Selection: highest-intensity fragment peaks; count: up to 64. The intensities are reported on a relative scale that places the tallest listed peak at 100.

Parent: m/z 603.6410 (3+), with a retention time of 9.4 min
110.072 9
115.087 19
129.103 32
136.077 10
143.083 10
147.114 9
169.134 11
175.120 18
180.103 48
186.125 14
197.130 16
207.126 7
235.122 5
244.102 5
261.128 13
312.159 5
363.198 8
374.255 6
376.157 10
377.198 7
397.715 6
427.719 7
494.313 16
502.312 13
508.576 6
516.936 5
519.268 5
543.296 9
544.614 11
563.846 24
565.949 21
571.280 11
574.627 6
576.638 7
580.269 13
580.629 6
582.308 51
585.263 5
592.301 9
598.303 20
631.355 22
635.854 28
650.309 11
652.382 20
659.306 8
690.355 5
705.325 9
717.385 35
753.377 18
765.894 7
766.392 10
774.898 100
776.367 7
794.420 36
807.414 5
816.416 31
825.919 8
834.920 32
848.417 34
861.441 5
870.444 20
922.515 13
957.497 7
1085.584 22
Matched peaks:
ion	m/z
y1 +R	175.120
y3 +AK	374.255
y4 +Q	502.312
y5 +E	631.355
y6 +Y	794.420
y6++	397.715
y7 +K	922.515
y8 +Y	1085.584
y8++	543.296
y10++ +GK	635.854
y11++ +Y	717.385
y12++ +D	774.898
y12+++	516.936
y13++ +M[Oxidation]	848.417
y13+++	565.949
b2 +LM[Oxidation]	261.128
b3 +D	376.157
y12-H2O++	765.894
y12-NH3++	766.392
y13-CH4SO++	816.416
b2-CH4SO	197.130
b3-CH4SO	312.159
p-CH4SO+++	582.308
Imm-Y	136.077
Possible sequences:
* LM[Oxidation]DYGKYKYEQAKR | 0.99
PTMs: oxidation on M2
Formula: C81H125N21O24S
Theoretical neutral mass: 1807.8927 Da
Error: +4.7 ppm
Matched intensity: 52%
Cleavages seen: 11 of 13
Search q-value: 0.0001
Neutral mass: 1807.901 Da
Order not shown by the fragments: G5-K6, A12-K13

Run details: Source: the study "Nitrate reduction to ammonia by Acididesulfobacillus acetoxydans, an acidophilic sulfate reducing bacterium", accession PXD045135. Species sampled: Acididesulfobacillus acetoxydans. Experimental condition: strain: DSM 29876; material: cells; medium: anoxic basal medium with glycerol and yeast extract; time: mid-exponential phase; treatment: sulfate as electron acceptor (20 mM sulfate). Digestion enzyme: trypsin. The peptide ions were fragmented by HCD; the mass spectrometer was Orbitrap Exploris 480.